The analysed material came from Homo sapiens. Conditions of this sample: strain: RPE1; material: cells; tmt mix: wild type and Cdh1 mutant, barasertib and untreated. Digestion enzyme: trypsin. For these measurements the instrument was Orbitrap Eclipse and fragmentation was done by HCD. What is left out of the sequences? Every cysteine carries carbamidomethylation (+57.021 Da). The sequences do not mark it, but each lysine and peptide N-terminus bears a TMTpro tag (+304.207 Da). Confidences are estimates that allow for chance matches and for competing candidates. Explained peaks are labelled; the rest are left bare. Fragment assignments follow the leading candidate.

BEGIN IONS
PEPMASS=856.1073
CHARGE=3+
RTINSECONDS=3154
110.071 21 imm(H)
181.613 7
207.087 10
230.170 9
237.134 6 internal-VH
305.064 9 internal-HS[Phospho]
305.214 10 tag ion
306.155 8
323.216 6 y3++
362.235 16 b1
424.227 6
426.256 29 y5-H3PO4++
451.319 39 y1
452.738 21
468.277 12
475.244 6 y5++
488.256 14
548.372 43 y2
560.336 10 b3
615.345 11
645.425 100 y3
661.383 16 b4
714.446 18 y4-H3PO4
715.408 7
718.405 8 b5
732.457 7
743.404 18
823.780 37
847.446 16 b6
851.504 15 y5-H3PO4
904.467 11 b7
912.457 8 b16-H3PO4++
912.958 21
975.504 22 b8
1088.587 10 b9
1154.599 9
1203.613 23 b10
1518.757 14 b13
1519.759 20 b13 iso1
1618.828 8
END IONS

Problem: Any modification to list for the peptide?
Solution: Yes, it has phosphorylation on S16.

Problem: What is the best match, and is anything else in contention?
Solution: GPTTGEGALDLSDVHS[Phospho]PPK
Conf.: 99%

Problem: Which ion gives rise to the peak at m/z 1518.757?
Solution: The peak at m/z 1518.757 is b13: the first 13 residues (GPTTGEGALDLSD), charge 1+.

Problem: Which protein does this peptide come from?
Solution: Centrosomal protein 43 (CEP43, O95684), residues 141 to 159.

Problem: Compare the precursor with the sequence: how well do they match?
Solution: Calculated m/z: 856.1064; error: +1.1 ppm.